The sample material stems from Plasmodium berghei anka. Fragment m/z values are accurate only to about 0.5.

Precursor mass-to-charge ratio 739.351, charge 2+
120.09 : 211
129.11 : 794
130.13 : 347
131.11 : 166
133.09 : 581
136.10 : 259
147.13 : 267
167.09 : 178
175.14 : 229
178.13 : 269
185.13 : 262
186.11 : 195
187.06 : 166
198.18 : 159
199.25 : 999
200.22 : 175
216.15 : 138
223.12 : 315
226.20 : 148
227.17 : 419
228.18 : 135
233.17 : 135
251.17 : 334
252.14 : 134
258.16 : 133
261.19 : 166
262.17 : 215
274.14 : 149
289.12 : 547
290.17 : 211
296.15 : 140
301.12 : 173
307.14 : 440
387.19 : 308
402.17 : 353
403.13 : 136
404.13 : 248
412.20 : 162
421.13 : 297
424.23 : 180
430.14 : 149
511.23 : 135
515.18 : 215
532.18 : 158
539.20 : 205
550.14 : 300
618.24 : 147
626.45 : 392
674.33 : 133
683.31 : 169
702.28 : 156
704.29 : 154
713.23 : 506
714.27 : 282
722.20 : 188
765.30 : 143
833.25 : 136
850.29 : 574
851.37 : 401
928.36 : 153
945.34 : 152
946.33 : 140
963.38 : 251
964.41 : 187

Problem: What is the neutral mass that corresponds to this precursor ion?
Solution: 1476.687 Da, the result of (m/z minus 1.00728) times 2.

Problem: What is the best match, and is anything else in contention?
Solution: LLC[+57.0215]QLHYENC[+57.0215]K - confident

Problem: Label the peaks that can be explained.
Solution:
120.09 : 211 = ?
129.11 : 794 = y1-H2O+
130.13 : 347 = ?
131.11 : 166 = ?
133.09 : 581 = ?
136.10 : 259 = Y immonium
147.13 : 267 = y1+
167.09 : 178 = ?
175.14 : 229 = ?
178.13 : 269 = ?
185.13 : 262 = ?
186.11 : 195 = ?
187.06 : 166 = ?
198.18 : 159 = ?
199.25 : 999 = a2+
200.22 : 175 = ?
216.15 : 138 = ?
223.12 : 315 = ?
226.20 : 148 = ?
227.17 : 419 = b2+
228.18 : 135 = ?
233.17 : 135 = ?
251.17 : 334 = ?
252.14 : 134 = ?
258.16 : 133 = ?
261.19 : 166 = ?
262.17 : 215 = ?
274.14 : 149 = ?
289.12 : 547 = y2-H2O+
290.17 : 211 = ?
296.15 : 140 = ?
301.12 : 173 = ?
307.14 : 440 = y2+
387.19 : 308 = b3+
402.17 : 353 = ?
403.13 : 136 = ?
404.13 : 248 = y3-NH3+
412.20 : 162 = ?
421.13 : 297 = y3+
424.23 : 180 = ?
430.14 : 149 = ?
511.23 : 135 = ?
515.18 : 215 = b4+
532.18 : 158 = y4-H2O+
539.20 : 205 = ?
550.14 : 300 = y4+
618.24 : 147 = ?
626.45 : 392 = y9++
674.33 : 133 = ?
683.31 : 169 = ?
702.28 : 156 = ?
704.29 : 154 = ?
713.23 : 506 = y5+
714.27 : 282 = y5+ iso1
722.20 : 188 = ?
765.30 : 143 = b6+
833.25 : 136 = y6-NH3+
850.29 : 574 = y6+
851.37 : 401 = y6+ iso1
928.36 : 153 = b7+
945.34 : 152 = y7-H2O+
946.33 : 140 = ?
963.38 : 251 = y7+
964.41 : 187 = y7+ iso1